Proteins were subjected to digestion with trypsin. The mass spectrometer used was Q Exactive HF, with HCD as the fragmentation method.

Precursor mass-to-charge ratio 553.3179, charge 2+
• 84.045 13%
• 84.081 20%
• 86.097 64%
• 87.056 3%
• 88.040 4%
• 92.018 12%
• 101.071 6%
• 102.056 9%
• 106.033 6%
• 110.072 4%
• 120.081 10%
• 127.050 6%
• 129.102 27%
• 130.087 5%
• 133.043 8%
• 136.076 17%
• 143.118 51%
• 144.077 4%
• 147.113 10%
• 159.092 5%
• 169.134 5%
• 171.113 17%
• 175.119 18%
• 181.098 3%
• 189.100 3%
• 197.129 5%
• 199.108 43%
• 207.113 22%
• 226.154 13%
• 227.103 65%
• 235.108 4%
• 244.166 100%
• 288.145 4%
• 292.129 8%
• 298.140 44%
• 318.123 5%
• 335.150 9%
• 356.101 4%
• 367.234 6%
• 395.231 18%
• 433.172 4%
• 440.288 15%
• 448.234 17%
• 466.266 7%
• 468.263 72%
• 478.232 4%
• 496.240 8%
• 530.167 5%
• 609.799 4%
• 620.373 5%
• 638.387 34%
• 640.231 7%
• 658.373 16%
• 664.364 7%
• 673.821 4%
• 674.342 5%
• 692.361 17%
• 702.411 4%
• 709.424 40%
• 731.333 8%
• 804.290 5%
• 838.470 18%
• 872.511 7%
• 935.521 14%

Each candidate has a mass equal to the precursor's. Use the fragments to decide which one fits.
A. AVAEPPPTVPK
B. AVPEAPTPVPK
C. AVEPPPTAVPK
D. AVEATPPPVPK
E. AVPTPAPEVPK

Best fit: B

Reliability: 99%
Interpreted peaks: Imm-E-H2O (84.045), Imm-K-NH3 (84.081), Imm-E (102.056), y1-H2O (129.102), y1-NH3 (130.087), a2 (143.118), y1 (147.113), b2 (171.113), y2-H2O (226.154), y2 (244.166), int. PEA (298.140), int. PTPV (395.231), y4 (440.288), y9++ (468.263), int. PEAPT (496.240), y6-H2O (620.373), y6 (638.387), y7 (709.424), y8 (838.470), y9 (935.521)